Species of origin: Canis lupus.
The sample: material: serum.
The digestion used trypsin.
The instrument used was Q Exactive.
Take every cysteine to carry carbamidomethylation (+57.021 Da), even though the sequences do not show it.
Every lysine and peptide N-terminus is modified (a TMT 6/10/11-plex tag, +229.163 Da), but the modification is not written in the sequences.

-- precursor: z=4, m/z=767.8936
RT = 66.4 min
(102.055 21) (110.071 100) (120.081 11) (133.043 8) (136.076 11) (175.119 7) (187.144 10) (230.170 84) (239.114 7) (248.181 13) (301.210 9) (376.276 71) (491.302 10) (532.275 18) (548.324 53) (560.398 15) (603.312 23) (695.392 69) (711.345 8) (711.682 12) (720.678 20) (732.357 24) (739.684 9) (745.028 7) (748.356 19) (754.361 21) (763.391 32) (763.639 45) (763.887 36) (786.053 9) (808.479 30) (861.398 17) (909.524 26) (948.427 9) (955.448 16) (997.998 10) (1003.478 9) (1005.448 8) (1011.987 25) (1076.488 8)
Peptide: ACAAEESGANCDKSLHTLFGDK
Chance of being right: 99%
Intensity explained: 86%; Bonds covered: 16 of 21; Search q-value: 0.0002; Organism: Canis lupus; Precursor neutral mass: 3067.545 Da; Order not shown by the fragments: C2-A3, N10-S14
Peaks accounted for: imm E 102.055, imm H 110.071, imm F 120.081, imm C(cam) 133.043, intact tag 230.170, internal-HT 239.114, b1 301.210, y1 376.276, y2 491.302, b3 532.275, y3 548.324, b4 603.312, y4 695.392, b16^3+ 720.678, b5 732.357, b17^3+ 754.361, parent-H2O^4+ 763.391, parent-NH3^4+ 763.639, parent-NH3^4+ M+1 763.887, y5 808.479, b6 861.398, y6 909.524, b7 948.427, b14^2+ 955.448, b15-NH3^2+ 1003.478, b8 1005.448, b15^2+ 1011.987, b9 1076.488